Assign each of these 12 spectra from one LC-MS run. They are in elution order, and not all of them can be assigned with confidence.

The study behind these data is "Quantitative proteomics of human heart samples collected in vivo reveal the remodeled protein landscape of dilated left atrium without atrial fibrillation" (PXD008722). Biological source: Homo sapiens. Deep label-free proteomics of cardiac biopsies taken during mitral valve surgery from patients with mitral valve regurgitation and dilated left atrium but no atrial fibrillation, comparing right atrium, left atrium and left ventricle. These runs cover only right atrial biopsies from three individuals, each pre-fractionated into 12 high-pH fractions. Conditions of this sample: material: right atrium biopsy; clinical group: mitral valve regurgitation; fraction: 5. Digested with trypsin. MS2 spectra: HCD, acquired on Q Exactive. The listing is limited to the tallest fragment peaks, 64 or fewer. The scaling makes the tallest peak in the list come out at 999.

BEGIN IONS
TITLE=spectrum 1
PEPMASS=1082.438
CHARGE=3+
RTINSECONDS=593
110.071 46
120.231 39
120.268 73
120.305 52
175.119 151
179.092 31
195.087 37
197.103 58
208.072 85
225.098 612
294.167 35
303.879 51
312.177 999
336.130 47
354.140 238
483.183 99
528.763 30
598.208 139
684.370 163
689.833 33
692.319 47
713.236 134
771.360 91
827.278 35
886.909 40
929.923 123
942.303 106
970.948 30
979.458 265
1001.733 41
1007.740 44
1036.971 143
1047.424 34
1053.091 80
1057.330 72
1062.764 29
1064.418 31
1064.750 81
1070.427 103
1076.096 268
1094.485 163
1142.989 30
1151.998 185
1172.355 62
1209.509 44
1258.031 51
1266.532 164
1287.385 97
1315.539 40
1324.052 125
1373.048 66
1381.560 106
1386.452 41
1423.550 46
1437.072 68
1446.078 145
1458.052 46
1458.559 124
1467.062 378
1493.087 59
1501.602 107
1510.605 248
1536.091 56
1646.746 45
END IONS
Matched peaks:
110.071,imm. H
175.119,y1
195.087,int(GH)
197.103,a2
225.098,b2
294.167,y2-H2O
312.177,y2
336.130,b3-H2O
354.140,b3
483.183,b4
528.763,y8++
598.208,b5
689.833,y11++
692.319,y5
713.236,b6
771.360,y12++
827.278,b7
929.923,y15++
942.303,b8
970.948,y16-NH3++
979.458,y16++
1036.971,y17++
1053.091,y26+++
1057.330,b9
1076.096,prec-H2O+++
1094.485,y18++
1142.989,y19-H2O++
1151.998,y19++
1172.355,b10
1209.509,y20++
1258.031,y21-NH3++
1266.532,y21++
1287.385,b11
1315.539,y22-NH3++
1324.052,y22++
1373.048,y23-NH3++
1381.560,y23++
1386.452,b12
1437.072,y24-H2O++
1446.078,y24++
1458.052,b25-H2O++
1458.559,b25-NH3++
1467.062,b25++
1501.602,y25-H2O++
1510.605,y25++
Top hit: SHEEDDNDDDDVSTEYGHQAHRHQDHR at M+1 [99%]
Matched intensity: 85%; Measured neutral mass: 3244.292 Da (M+1 peak); Order taken from the database: S13-E15, G17-Q19, A20-R22, H23-D25

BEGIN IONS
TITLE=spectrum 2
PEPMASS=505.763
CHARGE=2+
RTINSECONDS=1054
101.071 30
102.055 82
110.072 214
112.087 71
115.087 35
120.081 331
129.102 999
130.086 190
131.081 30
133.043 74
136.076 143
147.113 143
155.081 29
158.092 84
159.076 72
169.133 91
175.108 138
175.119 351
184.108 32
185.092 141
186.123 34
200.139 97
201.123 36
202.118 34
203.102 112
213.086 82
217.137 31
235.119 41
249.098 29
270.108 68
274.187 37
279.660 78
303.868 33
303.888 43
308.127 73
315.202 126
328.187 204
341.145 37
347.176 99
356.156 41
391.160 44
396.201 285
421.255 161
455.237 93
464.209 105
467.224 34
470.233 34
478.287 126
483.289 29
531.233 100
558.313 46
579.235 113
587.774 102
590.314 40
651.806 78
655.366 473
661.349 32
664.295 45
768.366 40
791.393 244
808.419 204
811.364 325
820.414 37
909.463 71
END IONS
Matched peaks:
110.072,imm. H
112.087,imm. R-NH3
120.081,imm. F
158.092,y1-NH3
175.108,a2
175.119,y1
185.092,b2-H2O
203.102,b2
235.119,int(PH)
274.187,y2
279.660,y4++
328.187,y5++
356.156,b3
396.201,y6-NH3++
421.255,y3
455.237,y7++
558.313,y4
655.366,y5
791.393,y6-NH3
808.419,y6
909.463,y7
Top hit: TTH[Oxidation]PHFVR [90%]
Matched intensity: 46%; Measured neutral mass: 1009.511 Da; Order taken from the database: none

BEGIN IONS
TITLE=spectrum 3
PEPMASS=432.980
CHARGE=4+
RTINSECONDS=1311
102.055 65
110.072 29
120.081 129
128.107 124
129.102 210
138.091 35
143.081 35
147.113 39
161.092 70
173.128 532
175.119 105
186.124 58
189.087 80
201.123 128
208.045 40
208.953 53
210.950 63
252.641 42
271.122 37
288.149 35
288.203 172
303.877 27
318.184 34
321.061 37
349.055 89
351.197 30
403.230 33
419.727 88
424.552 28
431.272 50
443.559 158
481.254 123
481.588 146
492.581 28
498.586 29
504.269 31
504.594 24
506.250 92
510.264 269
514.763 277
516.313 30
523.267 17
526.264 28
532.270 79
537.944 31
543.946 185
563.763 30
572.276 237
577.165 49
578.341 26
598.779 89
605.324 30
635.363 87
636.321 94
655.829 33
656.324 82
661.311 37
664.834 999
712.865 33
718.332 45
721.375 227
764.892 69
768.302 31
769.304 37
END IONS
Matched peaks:
110.072,imm. H
161.092,int(TS-CO)
173.128,a2
175.119,y1
186.124,int(GK)
189.087,int(TS)
201.123,b2
288.203,y2
351.197,b7++
419.727,y6++
424.552,y9+++
443.559,y10+++
481.254,y11+++
481.588,y11+++ isotope
506.250,b9-NH3++
510.264,y12+++
514.763,b9++
543.946,y13+++
563.763,y8-NH3++
572.276,y8++
636.321,y9++
655.829,y10-H2O++
656.324,y10-NH3++
664.834,y10++
712.865,y11-NH3++
721.375,y11++
764.892,y12++
Top hit: VTSLGKDW[Trp->Kynurenin]HRPC[Carbamidomethyl]LR [90%]
Matched intensity: 70%; Measured neutral mass: 1727.891 Da; Order taken from the database: R10-C12

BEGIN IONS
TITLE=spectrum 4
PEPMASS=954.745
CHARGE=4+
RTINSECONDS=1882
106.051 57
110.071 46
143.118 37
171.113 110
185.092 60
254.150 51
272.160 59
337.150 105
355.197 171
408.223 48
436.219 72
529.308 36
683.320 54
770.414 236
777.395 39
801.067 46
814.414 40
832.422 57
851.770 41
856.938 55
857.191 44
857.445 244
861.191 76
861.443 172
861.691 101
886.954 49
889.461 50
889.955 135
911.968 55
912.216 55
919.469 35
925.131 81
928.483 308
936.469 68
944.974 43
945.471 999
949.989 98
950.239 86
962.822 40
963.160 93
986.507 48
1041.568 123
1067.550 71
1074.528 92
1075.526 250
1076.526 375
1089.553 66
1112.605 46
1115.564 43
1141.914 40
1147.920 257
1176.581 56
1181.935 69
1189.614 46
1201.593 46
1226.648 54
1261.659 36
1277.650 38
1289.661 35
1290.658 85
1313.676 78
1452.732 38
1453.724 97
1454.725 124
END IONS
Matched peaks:
110.071,imm. H
143.118,a2
171.113,b2
254.150,b3-H2O
272.160,b3
355.197,b4-H2O
529.308,y5
770.414,y8
851.770,y27+++
857.445,y9
889.955,y19++
925.131,b29+++
928.483,y10
949.989,prec-NH3++++
950.239,prec-NH3++++ isotope
962.822,b30+++
963.160,b30+++ isotope
986.507,b31+++
1041.568,y11
1067.550,y33+++
1112.605,y12
1115.564,y35+++
1147.920,y36+++
1226.648,y13
1261.659,b13
1313.676,y14
Top hit: VATTPGSPSLGRHPGAHQGNLASGLHSNAIASPGSPSLGR at M+2 [85%]
Matched intensity: 41%; Measured neutral mass: 3814.951 Da (M+2 peak); Order taken from the database: V1-A2, G6-S7, P8-H13, P14-L21, A22-H26, P33-S35, P36-R40

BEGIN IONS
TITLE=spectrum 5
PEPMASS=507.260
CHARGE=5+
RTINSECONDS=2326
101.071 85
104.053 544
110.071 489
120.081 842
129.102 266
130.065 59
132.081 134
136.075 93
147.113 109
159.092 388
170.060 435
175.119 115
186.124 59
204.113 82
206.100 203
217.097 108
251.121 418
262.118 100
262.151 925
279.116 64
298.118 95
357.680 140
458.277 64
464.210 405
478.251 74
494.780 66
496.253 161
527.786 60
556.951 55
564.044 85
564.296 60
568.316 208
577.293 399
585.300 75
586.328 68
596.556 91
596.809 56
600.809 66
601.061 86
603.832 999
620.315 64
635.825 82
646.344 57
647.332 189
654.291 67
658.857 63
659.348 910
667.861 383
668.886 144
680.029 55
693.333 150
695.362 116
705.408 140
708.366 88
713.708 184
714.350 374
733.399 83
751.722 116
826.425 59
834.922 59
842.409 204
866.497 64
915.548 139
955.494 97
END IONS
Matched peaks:
101.071,imm. Q
104.053,imm. M
110.071,imm. H
120.081,imm. F
175.119,y1
186.124,int(GK)
251.121,a2
262.118,int(FN)
262.151,y2
279.116,b2
357.680,y6++
464.210,y4
478.251,y8++
527.786,y9++
577.293,y5
585.300,y10++
635.825,y11++
646.344,y17+++
680.029,y18+++
693.333,y12++
713.708,y19+++
714.350,y6
751.722,y20+++
842.409,y7
955.494,y8
Top hit: MFNTTRIPGKDTDVLQHLSDSR at M+1 [99%]
Matched intensity: 48%; Measured neutral mass: 2531.264 Da (M+1 peak); Order taken from the database: M1-F2, R6-K10, S19-D20

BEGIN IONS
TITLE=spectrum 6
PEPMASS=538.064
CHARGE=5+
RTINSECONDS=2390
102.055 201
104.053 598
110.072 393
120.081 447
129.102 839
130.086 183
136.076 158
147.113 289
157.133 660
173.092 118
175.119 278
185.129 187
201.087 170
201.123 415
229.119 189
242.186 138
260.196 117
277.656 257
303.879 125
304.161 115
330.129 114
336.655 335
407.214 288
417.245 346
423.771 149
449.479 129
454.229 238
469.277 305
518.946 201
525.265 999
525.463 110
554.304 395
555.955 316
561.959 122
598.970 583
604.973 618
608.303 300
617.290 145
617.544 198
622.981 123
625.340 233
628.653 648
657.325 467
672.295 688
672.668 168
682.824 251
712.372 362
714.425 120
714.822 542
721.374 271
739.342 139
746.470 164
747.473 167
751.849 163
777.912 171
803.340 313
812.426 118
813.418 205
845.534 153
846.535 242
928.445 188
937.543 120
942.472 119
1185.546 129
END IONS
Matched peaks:
102.055,imm. E
104.053,imm. M
110.072,imm. H
157.133,a2
173.092,int(AE-CO)
175.119,y1
185.129,b2
201.087,int(AE)
242.186,int(LK)
277.656,y4++
304.161,y2
330.129,int(AEE)
407.214,y7++
417.245,y3
454.229,b5
518.946,y13+++
525.265,b6
554.304,y4
561.959,y14+++
604.973,y15+++
608.303,b7-CH4SO
625.340,y5
628.653,y16+++
657.325,y11++
672.295,b7
712.372,y6
721.374,y12++
739.342,b8-CH4SO
777.912,y13++
803.340,b8
813.418,y7
928.445,y8
942.472,y16++
1185.546,y10
Top hit: AITD[Dehydrated]AAM[Oxidation]MAEELKKEQDTSAHLER [45%]; AIT[Dehydrated]DAAM[Oxidation]MAEELKKEQDTSAHLER [30%]; AIT[Dehydrated]DAAMM[Oxidation]AEELKKEQDTSAHLER [10%]
These differ only in where the modification sits.
Measured neutral mass: 2685.284 Da

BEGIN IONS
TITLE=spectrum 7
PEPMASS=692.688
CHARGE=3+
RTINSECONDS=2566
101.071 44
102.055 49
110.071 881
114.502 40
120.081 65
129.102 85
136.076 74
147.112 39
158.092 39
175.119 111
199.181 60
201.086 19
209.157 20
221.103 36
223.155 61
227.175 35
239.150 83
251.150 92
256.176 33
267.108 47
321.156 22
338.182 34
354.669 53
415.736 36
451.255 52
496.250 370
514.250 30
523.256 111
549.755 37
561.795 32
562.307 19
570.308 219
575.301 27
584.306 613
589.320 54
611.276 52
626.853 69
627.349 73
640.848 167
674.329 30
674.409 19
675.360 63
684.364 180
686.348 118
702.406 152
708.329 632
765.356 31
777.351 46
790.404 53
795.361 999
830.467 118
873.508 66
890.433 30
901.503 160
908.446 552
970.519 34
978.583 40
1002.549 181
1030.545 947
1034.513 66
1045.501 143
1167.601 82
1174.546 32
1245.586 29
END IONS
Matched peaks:
101.071,imm. Q
102.055,imm. E
110.071,imm. H
120.081,b2-NH3++
136.076,imm. Y
158.092,y1-NH3
175.119,y1
201.086,int(AE)
223.155,int(HL-CO)
239.150,b2-NH3
251.150,int(HL)
256.176,b2
267.108,int(EH)
321.156,y2-NH3
338.182,y2
354.669,y6++
415.736,b6++
451.255,b7++
496.250,y4
514.250,y9-H2O++
523.256,y9++
575.301,b9-H2O++
584.306,b9++
589.320,b4
611.276,y5
640.848,b10++
674.409,a5
675.360,b11-H2O++
684.364,b11++
686.348,prec-H2O+++
702.406,b5
708.329,y6
777.351,y7-H2O
790.404,b13++
795.361,y7
830.467,b6
873.508,a7
890.433,y8-H2O
901.503,b7
908.446,y8
1002.549,a8
1030.545,b8
1045.501,y9
1167.601,b9
1174.546,y10
1245.586,y11
Top hit: VRFWLQAEHLSPDASYR at M+1 [99%]
Matched intensity: 89%; Measured neutral mass: 2075.042 Da (M+1 peak); Order taken from the database: V1-R2, F3-W4, A14-S15

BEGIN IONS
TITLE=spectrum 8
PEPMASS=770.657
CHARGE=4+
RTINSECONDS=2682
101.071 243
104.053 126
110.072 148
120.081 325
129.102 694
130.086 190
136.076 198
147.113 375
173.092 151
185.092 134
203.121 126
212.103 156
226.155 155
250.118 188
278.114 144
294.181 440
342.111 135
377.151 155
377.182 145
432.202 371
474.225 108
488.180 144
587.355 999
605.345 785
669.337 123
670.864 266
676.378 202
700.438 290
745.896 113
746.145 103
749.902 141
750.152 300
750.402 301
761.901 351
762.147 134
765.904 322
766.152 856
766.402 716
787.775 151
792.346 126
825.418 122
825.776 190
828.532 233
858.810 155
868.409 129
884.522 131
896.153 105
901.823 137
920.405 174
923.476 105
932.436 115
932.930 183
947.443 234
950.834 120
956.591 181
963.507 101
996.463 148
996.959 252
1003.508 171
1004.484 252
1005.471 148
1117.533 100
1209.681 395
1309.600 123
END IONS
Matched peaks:
101.071,a1
104.053,imm. M
110.072,imm. H
120.081,imm. F
129.102,y1-H2O
130.086,y1-NH3
147.113,y1
212.103,b2-H2O
294.181,y2
377.151,b3
488.180,b4-NH3
587.355,y5
700.438,y6
765.904,prec-H2O++++
766.152,prec-NH3++++
766.402,prec-NH3++++ isotope
825.776,y21+++
828.532,y7
858.810,y22+++
868.409,b15-NH3++
932.436,b16-H2O++
932.930,b16-NH3++
956.591,y8
996.463,b17-H2O++
996.959,b17-NH3++
1005.471,b17++
1117.533,b19-NH3++
1309.600,b11
Top hit: QTM[Oxidation]QVDEHARPQTTLEQLQKLPPVFK at M+1 [90%]
Matched intensity: 54%; Measured neutral mass: 3078.599 Da (M+1 peak); Order taken from the database: Q1-M3, D6-P11, Q12-Q17, P22-V24

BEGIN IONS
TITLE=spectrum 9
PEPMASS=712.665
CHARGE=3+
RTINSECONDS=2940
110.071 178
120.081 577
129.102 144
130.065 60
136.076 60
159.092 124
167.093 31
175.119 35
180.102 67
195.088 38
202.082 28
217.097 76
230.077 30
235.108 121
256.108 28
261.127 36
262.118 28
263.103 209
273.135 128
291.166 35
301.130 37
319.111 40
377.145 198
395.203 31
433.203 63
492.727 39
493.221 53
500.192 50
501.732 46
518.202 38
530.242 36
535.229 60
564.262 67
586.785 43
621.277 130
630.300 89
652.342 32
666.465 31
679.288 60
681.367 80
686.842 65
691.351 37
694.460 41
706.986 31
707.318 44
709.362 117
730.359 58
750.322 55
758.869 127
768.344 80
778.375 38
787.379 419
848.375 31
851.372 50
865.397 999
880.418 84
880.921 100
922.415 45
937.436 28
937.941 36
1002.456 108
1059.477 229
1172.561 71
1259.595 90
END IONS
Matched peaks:
110.071,imm. H
120.081,imm. F
159.092,imm. W
167.093,int(GH-CO)
175.119,y1
195.088,int(GH)
202.082,int(GGS)
230.077,int(N[Deamidated]N)
235.108,a2
263.103,b2
273.135,int(NW-CO)
301.130,int(NW)
377.145,b3
395.203,int(SLGH)
433.203,y8++
492.727,y9-H2O++
493.221,y4
501.732,y9++
530.242,y10++
586.785,y11++
621.277,y6
630.300,y12++
686.842,y13++
706.986,prec-NH3+++
707.318,prec-NH3+++ isotope
730.359,y14++
758.869,y15++
768.344,y7
778.375,y16-H2O++
787.379,y16++
848.375,y8-NH3
865.397,y8
880.418,y17++
880.921,y17++ isotope
937.436,y18++
937.941,y18++ isotope
1002.456,y9
1059.477,y10
1172.561,y11
1259.595,y12
Top hit: FN[Deamidated]NWGGSLSLGHPFGATGC[Carbamidomethyl]R [85%]; FNN[Deamidated]WGGSLSLGHPFGATGC[Carbamidomethyl]R [15%]
These differ only in where the modification sits.
Matched intensity: 79%; Measured neutral mass: 2134.973 Da; Order taken from the database: F1-N2, G15-A16, T17-C19

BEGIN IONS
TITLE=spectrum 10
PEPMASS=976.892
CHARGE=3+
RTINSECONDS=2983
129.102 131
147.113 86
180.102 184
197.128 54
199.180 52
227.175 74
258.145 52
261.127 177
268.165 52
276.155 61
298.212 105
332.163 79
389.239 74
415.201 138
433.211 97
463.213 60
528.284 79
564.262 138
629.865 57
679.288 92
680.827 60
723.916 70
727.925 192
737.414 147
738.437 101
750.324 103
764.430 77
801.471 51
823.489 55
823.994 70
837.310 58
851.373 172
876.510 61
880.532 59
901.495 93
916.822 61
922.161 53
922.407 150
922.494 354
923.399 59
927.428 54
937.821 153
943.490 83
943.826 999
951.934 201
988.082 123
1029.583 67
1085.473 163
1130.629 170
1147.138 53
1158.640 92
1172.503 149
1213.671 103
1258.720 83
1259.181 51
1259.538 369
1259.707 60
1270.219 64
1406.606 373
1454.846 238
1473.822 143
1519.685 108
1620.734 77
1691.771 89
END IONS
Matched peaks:
129.102,y1-H2O
147.113,y1
199.180,a2
227.175,b2
258.145,y2-H2O
276.155,y2
298.212,b3
389.239,y3
629.865,y11++
727.925,y13++
737.414,b13++
764.430,b7
801.471,y7
876.510,y16++
901.495,b8
1029.583,b9
1130.629,y10
1147.138,y20++
1158.640,b10-H2O
1213.671,b22++
1258.720,y11
1259.181,y22++
1270.219,b23++
1454.846,y13
1473.822,b13
Top hit: LLALSHEHKFPTVPVKSELAVEILEK at M+1 [99%]
Matched intensity: 30%; Measured neutral mass: 2927.654 Da (M+1 peak); Order taken from the database: S5-H6, P11-V13, P14-V15, S17-L19, A20-E22

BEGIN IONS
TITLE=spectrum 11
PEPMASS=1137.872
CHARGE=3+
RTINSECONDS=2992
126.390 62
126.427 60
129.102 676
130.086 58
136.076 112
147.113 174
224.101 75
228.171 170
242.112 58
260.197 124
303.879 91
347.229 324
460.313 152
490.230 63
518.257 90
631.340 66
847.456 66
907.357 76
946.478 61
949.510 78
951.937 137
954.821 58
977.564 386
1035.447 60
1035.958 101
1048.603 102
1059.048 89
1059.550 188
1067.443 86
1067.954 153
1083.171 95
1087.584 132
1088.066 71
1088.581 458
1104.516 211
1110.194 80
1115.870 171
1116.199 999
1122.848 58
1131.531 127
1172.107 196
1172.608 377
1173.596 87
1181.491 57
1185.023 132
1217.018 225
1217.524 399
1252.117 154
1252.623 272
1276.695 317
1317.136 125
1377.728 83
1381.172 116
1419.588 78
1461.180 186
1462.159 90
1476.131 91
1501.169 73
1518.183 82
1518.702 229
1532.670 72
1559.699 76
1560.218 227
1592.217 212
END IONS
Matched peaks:
129.102,y1-H2O
130.086,y1-NH3
136.076,imm. Y
147.113,y1
224.101,int(PGS-H2O)
228.171,b2
242.112,int(PGS)
260.197,y2
347.229,y3
460.313,y4
490.230,b4
518.257,int(PGSYL)
631.340,int(PGSYLI)
907.357,b7
977.564,y9
1048.603,y10
1059.048,y19++
1059.550,y19++ isotope
1067.443,b17++
1115.870,prec-CH4SO+++
1116.199,prec-CH4SO+++ isotope
1131.531,prec-NH3+++
1172.107,y21++
1172.608,y21++ isotope
1181.491,b19++
1217.018,b20++
1217.524,b20++ isotope
1252.117,y22++
1252.623,y22++ isotope
1276.695,y12
1377.728,y13
1518.183,y26++
Top hit: VKM[Oxidation]DC[Carbamidomethyl]QEC[Carbamidomethyl]PEGYRVTYTPMAPGSYLISIK at M+2 [90%]; VKM[Oxidation]DC[Carbamidomethyl]Q[Deamidated]EC[Carbamidomethyl]PEGYRVTYTPMAPGSYLISIK at M+1 [5%]
A deamidated peptide is hard to tell from a heavier isotope of the unmodified one.
Matched intensity: 63%; Measured neutral mass: 3410.594 Da (M+2 peak); Order taken from the database: V1-K2, C5-E7, P9-E10, G11-Y16, P18-M19, P21-L25

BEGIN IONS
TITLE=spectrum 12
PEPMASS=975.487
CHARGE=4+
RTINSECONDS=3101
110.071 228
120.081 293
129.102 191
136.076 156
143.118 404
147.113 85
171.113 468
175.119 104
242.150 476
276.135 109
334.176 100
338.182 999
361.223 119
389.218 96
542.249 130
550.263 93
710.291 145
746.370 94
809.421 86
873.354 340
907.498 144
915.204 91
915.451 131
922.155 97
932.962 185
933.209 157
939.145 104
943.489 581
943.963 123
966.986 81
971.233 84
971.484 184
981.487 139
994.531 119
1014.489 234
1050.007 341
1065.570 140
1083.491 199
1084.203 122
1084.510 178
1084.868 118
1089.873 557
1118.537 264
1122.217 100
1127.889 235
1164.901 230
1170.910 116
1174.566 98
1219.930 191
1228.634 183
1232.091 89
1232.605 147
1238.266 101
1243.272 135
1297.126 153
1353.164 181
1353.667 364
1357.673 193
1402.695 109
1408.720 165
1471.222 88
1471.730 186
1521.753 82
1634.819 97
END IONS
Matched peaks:
110.071,imm. H
120.081,imm. F
136.076,imm. Y
143.118,a2
171.113,b2
175.119,y1
242.150,b3
276.135,int(FQ)
338.182,y2
361.223,a4
389.218,b4
542.249,y8++
550.263,y4
710.291,y5
873.354,y6
939.145,b26+++
1014.489,y17++
1050.007,y18++
1083.491,y8
1089.873,y28+++
1118.537,y19++
1127.889,y29+++
1232.091,y21++
1243.272,y32+++
1353.164,y23++
1353.667,y23++ isotope
1402.695,y24++
1471.222,y25++
1471.730,y25++ isotope
1521.753,y26++
Top hit: AVAFQNPQTHVIENLHAAAYRNALANPLYC[Carbamidomethyl]PDYR at M+1 [80%]; AVAFQN[Deamidated]PQTHVIENLHAAAYRNALANPLYC[Carbamidomethyl]PDYR [10%]
A deamidated peptide is hard to tell from a heavier isotope of the unmodified one.
Measured neutral mass: 3897.919 Da (M+1 peak)